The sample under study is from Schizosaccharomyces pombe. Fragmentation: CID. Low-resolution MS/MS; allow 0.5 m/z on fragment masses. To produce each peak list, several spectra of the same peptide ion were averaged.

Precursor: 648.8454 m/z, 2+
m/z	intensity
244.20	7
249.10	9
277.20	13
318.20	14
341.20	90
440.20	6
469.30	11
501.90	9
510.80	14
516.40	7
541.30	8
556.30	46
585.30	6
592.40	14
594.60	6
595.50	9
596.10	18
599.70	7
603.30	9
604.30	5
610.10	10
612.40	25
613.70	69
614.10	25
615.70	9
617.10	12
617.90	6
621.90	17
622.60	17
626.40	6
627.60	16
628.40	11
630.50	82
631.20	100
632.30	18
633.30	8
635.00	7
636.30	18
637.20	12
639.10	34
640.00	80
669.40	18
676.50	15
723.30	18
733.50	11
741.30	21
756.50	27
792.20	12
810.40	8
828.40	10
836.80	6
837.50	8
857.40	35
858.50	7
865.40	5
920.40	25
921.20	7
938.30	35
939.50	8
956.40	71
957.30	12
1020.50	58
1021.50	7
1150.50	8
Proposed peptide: LYYTSLSQPPK (confidence 99%)
Mods: none
Elemental formula: C61H93N13O18
Backbone bonds with an ion: 10 of 10
Protein's organism: Schizosaccharomyces pombe
Order not shown by the fragments: none
Fragment matches: 244.20 y2; 249.10 a2; 277.20 b2; 341.20 y3; 440.20 b3; 469.30 y4; 510.80 y9^2+; 541.30 b4; 556.30 y5; 592.40 y10^2+; 640.00 prec-H2O^2+; 669.40 y6; 723.30 b6-H2O; 741.30 b6; 756.50 y7; 810.40 b7-H2O; 828.40 b7; 857.40 y8; 858.50 y8 M+1; 956.40 b8; 957.30 b8 M+1; 1020.50 y9; 1021.50 y9 M+1; 1150.50 b10